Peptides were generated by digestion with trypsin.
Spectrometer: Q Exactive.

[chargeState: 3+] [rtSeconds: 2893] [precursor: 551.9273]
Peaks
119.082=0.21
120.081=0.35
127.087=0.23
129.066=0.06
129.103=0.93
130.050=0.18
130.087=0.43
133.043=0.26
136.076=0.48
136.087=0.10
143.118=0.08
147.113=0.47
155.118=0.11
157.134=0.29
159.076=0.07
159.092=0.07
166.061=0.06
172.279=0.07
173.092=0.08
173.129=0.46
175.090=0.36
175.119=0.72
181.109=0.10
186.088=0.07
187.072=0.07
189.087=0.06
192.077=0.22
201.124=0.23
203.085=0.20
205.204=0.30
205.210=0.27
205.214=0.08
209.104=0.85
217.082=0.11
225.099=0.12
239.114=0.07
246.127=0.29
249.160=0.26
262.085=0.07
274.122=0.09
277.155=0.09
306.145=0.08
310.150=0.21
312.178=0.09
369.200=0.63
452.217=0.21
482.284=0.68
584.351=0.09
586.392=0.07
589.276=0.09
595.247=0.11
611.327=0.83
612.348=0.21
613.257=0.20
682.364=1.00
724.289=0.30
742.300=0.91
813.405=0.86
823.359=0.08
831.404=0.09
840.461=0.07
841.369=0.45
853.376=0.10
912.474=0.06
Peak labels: y1 +R 175.12; y2 +H 312.18; y3 +G 369.20; y4 +L 482.28; y5 +E 611.33; y6 +A 682.36; y7 +M 813.41; y8 +V 912.47; b2 +AH 209.10; b3 +T 310.15; b6 +SSE 613.26; b7 +E 742.30; b8 +V 841.37; b6-H2O 595.25; b7-H2O 724.29; b8-H2O 823.36; a2 181.11; int. MA-CO 175.09; int. TS 189.09; int. MA 203.09; int. SE 217.08; int. HT 239.11
Matches:
  AHTSSEEVMAELGHR | 99%
Mods: none | Molecular formula: C67H108N22O25S | Theoretical neutral mass: 1652.7577 Da | Explained intensity: 52%